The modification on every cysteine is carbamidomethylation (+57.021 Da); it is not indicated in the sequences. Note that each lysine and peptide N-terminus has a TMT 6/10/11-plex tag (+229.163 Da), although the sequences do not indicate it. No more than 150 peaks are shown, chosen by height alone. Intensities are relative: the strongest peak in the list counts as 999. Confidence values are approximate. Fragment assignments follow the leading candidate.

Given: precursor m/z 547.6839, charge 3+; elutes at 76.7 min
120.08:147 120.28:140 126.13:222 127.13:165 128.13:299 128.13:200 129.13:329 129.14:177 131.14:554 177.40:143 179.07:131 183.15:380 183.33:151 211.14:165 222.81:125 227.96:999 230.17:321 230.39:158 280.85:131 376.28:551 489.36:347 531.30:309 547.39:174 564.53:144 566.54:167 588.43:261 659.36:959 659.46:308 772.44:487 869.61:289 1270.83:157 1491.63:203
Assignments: 376.28: y1; 489.36: y2; 588.43: y3; 659.46: y4; 869.61: y6; 531.30: b3; 659.36: b4; 772.44: b5; 183.15: int. IP-CO; 211.14: int. IP; 230.17: intact tag; 126.13: reporter; 127.13: reporter; 128.13: reporter; 128.13: reporter; 129.13: reporter; 129.14: reporter; 131.14: reporter
Peptide call: DSVQIPIAVLK, probability 99%
Chemical formula: C70[13C]8H135N15[15N]2O20 | Theoretical neutral mass: 1640.0278 Da | Bond coverage: 7 of 10 | Organism: Drosophila melanogaster

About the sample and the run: The biological source of the sample is Drosophila melanogaster. Conditions of this sample: material: embryos; time: 18-24 h after egg laying; extract: anti-HA immunoprecipitation; mixed conditions: BRWD3-HA IP and Oregon-R control IP, 3 replicates each. The digestion used trypsin. Measured on Orbitrap Fusion (HCD).